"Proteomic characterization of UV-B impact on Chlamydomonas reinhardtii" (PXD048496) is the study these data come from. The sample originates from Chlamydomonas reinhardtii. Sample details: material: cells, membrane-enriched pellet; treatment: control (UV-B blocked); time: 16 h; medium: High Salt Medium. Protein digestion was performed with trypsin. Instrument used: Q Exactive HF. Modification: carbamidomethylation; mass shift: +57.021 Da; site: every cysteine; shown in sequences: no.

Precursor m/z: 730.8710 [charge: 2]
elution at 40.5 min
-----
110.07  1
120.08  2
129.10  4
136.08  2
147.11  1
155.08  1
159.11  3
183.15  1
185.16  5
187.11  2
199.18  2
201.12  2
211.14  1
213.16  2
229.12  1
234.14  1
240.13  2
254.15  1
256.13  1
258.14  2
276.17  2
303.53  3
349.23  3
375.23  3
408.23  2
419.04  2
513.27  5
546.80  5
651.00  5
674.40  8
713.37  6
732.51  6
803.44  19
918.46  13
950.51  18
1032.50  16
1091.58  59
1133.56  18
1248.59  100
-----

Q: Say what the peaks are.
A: {"y2 +TR": 276.17, "y3 +V": 375.23, "y5 +WI": 674.40, "y6 +E": 803.44, "y7 +D": 918.46, "y8 +N": 1032.50, "y9 +T": 1133.56, "y10 +D": 1248.59, "b2 +LV": 213.16, "a2": 185.16, "internal VT": 201.12}

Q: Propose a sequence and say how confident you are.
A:
* LVDTNDEWIVTR (confidence 0.99)